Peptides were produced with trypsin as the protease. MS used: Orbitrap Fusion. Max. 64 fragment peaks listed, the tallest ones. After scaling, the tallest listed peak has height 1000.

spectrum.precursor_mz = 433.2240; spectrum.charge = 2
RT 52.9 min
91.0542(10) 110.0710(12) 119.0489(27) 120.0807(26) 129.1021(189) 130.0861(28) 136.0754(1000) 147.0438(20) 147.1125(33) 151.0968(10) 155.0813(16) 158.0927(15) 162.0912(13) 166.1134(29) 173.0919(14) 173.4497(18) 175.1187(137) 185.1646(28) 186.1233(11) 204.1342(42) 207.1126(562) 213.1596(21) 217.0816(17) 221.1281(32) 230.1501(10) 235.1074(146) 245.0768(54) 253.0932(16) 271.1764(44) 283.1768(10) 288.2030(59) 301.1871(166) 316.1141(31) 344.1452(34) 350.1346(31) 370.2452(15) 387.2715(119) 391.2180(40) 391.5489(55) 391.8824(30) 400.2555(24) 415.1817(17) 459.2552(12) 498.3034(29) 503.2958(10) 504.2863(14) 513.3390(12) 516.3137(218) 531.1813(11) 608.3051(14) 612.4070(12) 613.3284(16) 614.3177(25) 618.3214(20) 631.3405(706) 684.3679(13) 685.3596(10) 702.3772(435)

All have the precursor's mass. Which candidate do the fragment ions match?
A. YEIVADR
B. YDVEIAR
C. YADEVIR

Option C, YADEVIR.

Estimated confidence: 99%
Marked peaks:
175.1187 → y1
288.2030 → y2
387.2715 → y3
516.3137 → y4
631.3405 → y5
702.3772 → y6
235.1074 → b2
350.1346 → b3
158.0927 → y1-NH3
271.1764 → y2-NH3
370.2452 → y3-NH3
498.3034 → y4-H2O
613.3284 → y5-H2O
614.3177 → y5-NH3
684.3679 → y6-H2O
207.1126 → a2
185.1646 → internal VI-CO
213.1596 → internal VI
217.0816 → internal DE-CO
245.0768 → internal DE
316.1141 → internal ADE
344.1452 → internal DEV
415.1817 → internal ADEV
136.0754 → imm(Y)